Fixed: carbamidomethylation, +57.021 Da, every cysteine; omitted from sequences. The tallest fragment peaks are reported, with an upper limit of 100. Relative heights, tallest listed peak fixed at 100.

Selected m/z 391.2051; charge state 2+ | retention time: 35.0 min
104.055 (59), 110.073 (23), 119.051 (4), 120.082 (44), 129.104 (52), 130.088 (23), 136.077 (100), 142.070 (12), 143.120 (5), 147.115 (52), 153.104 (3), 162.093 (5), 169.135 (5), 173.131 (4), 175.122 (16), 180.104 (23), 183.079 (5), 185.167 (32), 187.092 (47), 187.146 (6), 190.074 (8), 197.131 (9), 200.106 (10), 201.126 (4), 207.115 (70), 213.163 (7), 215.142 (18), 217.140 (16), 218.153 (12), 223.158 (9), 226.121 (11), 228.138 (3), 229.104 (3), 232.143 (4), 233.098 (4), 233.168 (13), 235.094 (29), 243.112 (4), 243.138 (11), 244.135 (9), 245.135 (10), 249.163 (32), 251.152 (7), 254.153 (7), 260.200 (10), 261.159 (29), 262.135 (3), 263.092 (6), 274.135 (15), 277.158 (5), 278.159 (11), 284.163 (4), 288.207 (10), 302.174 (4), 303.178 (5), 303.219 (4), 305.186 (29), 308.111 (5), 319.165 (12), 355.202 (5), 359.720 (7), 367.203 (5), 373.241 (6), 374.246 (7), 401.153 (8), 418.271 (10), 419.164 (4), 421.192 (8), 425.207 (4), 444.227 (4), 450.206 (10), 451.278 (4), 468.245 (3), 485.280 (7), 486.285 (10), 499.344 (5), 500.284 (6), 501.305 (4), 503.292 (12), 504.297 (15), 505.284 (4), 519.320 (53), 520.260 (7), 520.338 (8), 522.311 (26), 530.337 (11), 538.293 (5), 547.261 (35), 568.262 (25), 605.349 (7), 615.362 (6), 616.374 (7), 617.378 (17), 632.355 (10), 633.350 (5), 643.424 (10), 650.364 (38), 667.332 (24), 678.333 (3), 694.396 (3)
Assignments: imm. M = 104.06 | y1-H2O = 129.10 | y1-NH3 = 130.09 | y1 = 147.12 | y2-NH3 = 201.13 | y2 = 218.15 | a2 = 235.09 | b2 = 263.09 | internal-TLS-H2O = 284.16 | internal-TLS = 302.17 | y3 = 305.19 | y4 = 418.27 | y5-H2O = 501.31 | y5 = 519.32 | y6-H2O = 632.36 | y6 = 650.36
Proposed sequence: MMTLSAK [near certain, 99%]
Modifications: none
Elemental formula: C32H60N8O10S2
Precursor mass error: +10.6 ppm
Order taken from the database: none

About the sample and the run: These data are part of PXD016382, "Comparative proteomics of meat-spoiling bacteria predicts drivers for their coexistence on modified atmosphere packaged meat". Recorded for this sample: material: bacterial cells; medium: meat simulation medium; time: exponential growth phase. The enzyme used for digestion was trypsin. Fragment spectra were generated by HCD and measured on Q Exactive HF-X.